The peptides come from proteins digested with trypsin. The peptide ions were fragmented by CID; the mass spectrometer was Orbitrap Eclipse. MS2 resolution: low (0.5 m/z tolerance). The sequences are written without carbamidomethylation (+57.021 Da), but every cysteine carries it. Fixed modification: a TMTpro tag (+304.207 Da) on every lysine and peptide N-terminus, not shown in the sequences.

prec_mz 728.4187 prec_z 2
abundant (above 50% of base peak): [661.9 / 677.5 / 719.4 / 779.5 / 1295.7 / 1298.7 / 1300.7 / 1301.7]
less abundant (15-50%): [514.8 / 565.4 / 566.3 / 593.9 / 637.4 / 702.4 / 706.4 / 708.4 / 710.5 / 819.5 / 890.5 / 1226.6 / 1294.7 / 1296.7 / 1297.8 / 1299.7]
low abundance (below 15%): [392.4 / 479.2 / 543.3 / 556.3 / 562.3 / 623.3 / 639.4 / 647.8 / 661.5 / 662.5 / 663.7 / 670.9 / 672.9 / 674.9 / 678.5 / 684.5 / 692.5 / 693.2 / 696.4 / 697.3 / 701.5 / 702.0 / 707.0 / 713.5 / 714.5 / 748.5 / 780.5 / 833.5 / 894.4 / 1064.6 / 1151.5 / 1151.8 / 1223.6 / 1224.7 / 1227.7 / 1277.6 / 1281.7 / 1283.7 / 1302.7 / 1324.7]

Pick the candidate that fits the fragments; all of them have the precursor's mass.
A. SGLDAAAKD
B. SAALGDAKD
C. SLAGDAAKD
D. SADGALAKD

SGLDAAAKD, choice A.

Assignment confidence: 99%
Peaks accounted for:
661.9	b8^2
677.5	b4
719.4	precursor-18^2
779.5	y5
637.4	y3
890.5	b7
819.5	b6
566.3	y2
708.4	y4
1064.6	y8
894.4	y6
748.5	b5
562.3	b3
678.5	b4 iso1
392.4	b1
780.5	y5 iso1